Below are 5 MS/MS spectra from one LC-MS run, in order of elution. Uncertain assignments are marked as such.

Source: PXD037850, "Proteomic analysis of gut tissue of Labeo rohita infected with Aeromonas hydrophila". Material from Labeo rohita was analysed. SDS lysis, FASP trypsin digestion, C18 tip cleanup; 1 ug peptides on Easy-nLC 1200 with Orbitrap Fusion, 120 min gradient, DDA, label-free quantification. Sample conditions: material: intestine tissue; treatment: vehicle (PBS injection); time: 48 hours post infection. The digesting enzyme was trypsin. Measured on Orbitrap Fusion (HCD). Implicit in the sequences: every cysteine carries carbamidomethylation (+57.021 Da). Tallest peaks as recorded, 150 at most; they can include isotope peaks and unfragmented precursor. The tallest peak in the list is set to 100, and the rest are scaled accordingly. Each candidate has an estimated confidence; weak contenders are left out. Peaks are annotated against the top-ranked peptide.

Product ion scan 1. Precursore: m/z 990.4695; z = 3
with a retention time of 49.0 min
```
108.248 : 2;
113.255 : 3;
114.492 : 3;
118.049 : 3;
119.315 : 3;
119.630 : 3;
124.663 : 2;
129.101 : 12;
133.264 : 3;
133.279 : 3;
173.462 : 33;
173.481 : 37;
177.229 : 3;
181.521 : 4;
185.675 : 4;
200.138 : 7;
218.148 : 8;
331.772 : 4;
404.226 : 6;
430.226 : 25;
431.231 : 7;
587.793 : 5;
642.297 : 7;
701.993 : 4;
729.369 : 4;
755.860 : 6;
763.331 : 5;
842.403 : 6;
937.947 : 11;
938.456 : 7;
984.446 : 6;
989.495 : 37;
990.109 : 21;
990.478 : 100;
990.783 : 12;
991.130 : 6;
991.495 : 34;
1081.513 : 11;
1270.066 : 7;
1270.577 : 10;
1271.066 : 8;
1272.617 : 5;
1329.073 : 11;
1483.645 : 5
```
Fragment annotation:
218.148	y2 +AK
430.226	y4 +PD
642.297	y6 +PD
984.446	y9 +ENV
1081.513	y10 +P
755.860	y13^2+ +WDK
200.138	b2 +AK
1270.066	b22^2+
129.101	y1-H2O
431.231	y4 13C
1270.577	b22^2+ 13C
Sequence: AKIDDETDTKPEDWDKPENVPDPDAK selected as M+1
Confidence in the match: high, 90%
Chemical formula: C127H194N32O50

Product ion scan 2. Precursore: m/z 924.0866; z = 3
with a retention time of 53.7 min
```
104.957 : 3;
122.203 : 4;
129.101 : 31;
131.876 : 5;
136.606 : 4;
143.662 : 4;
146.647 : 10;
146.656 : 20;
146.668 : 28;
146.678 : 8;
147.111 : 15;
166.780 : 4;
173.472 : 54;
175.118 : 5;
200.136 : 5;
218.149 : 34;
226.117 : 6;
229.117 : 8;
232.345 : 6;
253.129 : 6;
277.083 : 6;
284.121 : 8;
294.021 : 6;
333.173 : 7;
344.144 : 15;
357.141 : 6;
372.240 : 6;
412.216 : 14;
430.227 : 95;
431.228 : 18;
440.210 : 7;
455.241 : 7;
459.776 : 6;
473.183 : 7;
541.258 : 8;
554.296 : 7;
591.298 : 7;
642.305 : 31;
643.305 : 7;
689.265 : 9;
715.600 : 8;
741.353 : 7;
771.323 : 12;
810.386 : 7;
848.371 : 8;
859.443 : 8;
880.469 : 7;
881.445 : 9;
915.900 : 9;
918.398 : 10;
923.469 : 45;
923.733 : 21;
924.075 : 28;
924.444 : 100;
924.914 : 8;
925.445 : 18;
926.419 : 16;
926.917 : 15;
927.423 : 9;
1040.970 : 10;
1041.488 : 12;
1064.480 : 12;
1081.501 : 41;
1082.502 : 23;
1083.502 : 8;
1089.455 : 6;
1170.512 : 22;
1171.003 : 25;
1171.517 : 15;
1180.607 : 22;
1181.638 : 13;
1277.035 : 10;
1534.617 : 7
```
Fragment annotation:
147.111	y1 +K
218.149	y2 +A
333.173	y3 +D
430.227	y4 +P
642.305	y6 +PD
1081.501	y10
541.258	y10^2+
926.419	y16^2+
229.117	b2 +ID
344.144	b3 +D
473.183	b4 +E
689.265	b6 +TD
918.398	b8 +TK
1064.480	b18^2+
1170.512	b20^2+ +PD
129.101	y1-H2O
200.136	y2-H2O
412.216	y4-H2O
284.121	internal-PDA
440.210	internal-PENV
771.323	internal-PEDWDK
431.228	y4 13C
643.305	y6 13C
926.917	y16^2+ 13C
927.423	y16^2+ 13C2
1082.502	y10 13C
1083.502	y10 13C2
Sequence: IDDETDTKPEDWDKPENVPDPDAK selected as M+1
Confidence in the match: high, 90%
Chemical formula: C118H177N29O48

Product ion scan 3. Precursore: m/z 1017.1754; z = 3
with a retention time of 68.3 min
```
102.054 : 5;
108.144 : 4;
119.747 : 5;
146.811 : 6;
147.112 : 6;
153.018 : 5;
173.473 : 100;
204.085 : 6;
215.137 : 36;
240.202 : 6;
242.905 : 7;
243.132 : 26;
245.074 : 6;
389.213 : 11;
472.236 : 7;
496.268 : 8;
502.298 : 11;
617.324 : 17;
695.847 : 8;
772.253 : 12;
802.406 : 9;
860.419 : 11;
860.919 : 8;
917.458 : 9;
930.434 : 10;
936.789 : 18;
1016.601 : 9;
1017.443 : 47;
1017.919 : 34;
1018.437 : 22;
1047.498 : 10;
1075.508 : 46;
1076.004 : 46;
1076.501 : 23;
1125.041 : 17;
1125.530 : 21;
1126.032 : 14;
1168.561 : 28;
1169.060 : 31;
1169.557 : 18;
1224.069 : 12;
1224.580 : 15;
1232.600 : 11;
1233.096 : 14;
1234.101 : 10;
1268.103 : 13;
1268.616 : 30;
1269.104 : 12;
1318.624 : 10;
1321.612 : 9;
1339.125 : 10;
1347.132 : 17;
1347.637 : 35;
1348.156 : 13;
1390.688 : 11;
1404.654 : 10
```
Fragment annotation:
147.112	y1 +K
389.213	y4 +NAG
502.298	y5 +I
617.324	y6 +D
1390.688	y13
695.847	y13^2+
802.406	y15^2+ +GR
1075.508	y20^2+
1125.041	y21^2+ +V
1168.561	y22^2+ +S
1232.600	y23^2+ +Q
1268.103	y24^2+ +A
1318.624	y25^2+ +T
1347.132	y26^2+ +G
243.132	b2 +EI
1224.069	y23-NH3^2+
496.268	b5-H2O
102.054	a1
215.137	a2
1076.004	y20^2+ 13C
1076.501	y20^2+ 13C2
1169.060	y22^2+ 13C
1169.557	y22^2+ 13C2
1224.580	y23-NH3^2+ 13C
1233.096	y23^2+ 13C
1268.616	y24^2+ 13C
1347.637	y26^2+ 13C
Sequence: EILGTAQSVGCTIDGRPPHDVIDDINAGK selected as M+1
Confidence in the match: very high, 99%
Chemical formula: C128H210N38O46S

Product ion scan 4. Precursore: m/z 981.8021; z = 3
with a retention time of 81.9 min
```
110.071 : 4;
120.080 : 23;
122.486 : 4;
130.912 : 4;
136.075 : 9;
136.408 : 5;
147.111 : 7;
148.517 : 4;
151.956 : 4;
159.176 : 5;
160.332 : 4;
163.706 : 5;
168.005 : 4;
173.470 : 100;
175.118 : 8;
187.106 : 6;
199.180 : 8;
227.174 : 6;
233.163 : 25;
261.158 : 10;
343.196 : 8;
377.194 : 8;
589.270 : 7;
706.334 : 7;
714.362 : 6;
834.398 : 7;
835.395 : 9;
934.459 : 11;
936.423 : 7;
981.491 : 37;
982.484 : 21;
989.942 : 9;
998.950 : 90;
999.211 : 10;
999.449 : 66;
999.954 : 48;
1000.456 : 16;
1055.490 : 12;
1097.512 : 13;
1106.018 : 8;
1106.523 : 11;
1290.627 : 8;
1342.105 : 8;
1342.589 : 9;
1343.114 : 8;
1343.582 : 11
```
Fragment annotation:
175.118	y1 +R
377.194	y3 +AM
835.395	y7
934.459	y8 +V
1097.512	y9 +Y
1343.582	y11 +DM
998.950	y17^2+
1055.490	y18^2+ +I
1106.018	y19^2+ +T
1342.105	y24^2+
261.158	b2 +FL
834.398	b8
989.942	y17-H2O^2+
233.163	a2
120.080	imm(F)
136.075	imm(Y)
999.449	y17^2+ 13C
999.954	y17^2+ 13C2
1000.456	y17^2+ 13C3
1106.523	y19^2+ 13C
Sequence: FLSN[+0.9840]GNVTIPGQQDKDMYVETVEAMR
Confidence in the match: moderate, 75%
Close rivals: FLSNGN[+0.9840]VTIPGQQDKDMYVETVEAMR - very low, 15%

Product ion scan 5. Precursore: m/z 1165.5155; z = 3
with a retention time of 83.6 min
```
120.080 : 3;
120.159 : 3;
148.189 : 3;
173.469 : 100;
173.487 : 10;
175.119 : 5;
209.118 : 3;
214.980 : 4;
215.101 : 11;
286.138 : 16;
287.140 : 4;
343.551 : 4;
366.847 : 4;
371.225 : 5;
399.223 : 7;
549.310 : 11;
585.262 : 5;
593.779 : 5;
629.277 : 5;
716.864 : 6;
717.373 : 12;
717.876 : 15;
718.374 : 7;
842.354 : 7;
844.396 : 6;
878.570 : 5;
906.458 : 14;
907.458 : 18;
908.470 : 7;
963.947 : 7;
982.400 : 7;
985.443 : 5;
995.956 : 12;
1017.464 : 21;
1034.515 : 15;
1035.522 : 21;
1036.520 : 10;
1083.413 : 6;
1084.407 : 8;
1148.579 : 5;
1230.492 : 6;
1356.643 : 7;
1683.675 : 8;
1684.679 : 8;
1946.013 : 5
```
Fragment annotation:
175.119	y1 +R
982.400	y9
1230.492	y11 +FT
1683.675	y16
842.354	y16^2+
844.396	b8
593.779	b11^2+ +DIN
1356.643	b13 +AV
585.262	b11-NH3^2+
120.080	imm(F)
1684.679	y16 13C
Sequence: QSFTGHVSDINAVCFFPNGNAFTTGSDDATCR selected as M+1
Confidence in the match: low, 60%